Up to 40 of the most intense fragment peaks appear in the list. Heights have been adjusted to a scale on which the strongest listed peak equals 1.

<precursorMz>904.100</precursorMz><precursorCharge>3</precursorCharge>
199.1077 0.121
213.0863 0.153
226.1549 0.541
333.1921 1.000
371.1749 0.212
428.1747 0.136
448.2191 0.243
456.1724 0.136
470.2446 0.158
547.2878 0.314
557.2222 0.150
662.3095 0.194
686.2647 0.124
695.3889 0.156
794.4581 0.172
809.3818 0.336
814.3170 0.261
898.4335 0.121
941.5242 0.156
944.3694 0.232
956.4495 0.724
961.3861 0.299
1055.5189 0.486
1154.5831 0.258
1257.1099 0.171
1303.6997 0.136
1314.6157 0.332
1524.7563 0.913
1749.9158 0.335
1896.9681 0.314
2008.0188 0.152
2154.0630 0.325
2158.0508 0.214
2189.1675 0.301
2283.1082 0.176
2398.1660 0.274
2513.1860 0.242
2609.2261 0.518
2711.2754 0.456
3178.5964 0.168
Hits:
* TPDNEEQFPKPLC[+57.0215]VVFFDVDWK (0.99)
Modifications: carbamidomethylation on C13
Calculated mass: 2709.2785 Da
Intensity explained: 80%
Cleavages seen: 17 of 21
Organism: Nematostella vectensis
Marked peaks:
199.1077 0.121 (b2)
213.0863 0.153 (int(PD))
226.1549 0.541 (int(PK))
333.1921 1.000 (y2)
371.1749 0.212 (int(PLC[+57.0215]))
428.1747 0.136 (b4)
448.2191 0.243 (y3)
456.1724 0.136 (int(PDNE))
470.2446 0.158 (int(PLC[+57.0215]V))
547.2878 0.314 (y4)
557.2222 0.150 (b5)
662.3095 0.194 (y5)
686.2647 0.124 (b6)
695.3889 0.156 (int(PKPLC[+57.0215]V))
794.4581 0.172 (unassigned)
809.3818 0.336 (y6)
814.3170 0.261 (b7)
898.4335 0.121 (precursor-NH3^3)
941.5242 0.156 (unassigned)
944.3694 0.232 (b8-NH3)
956.4495 0.724 (y7)
961.3861 0.299 (b8)
1055.5189 0.486 (y8)
1154.5831 0.258 (y9)
1257.1099 0.171 (unassigned)
1303.6997 0.136 (unassigned)
1314.6157 0.332 (y10)
1524.7563 0.913 (y12)
1749.9158 0.335 (y14)
1896.9681 0.314 (y15)
2008.0188 0.152 (y16-NH3)
2154.0630 0.325 (y17)
2158.0508 0.214 (unassigned)
2189.1675 0.301 (unassigned)
2283.1082 0.176 (y18)
2398.1660 0.274 (unassigned)
2513.1860 0.242 (unassigned)
2609.2261 0.518 (y21)
2711.2754 0.456 (unassigned)
3178.5964 0.168 (unassigned)

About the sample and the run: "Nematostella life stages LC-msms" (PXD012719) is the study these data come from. Material from Nematostella vectensis was analysed. Proteins were subjected to digestion with trypsin. Instrument | Q Exactive. Note that fragments of known charge are reported as if singly charged.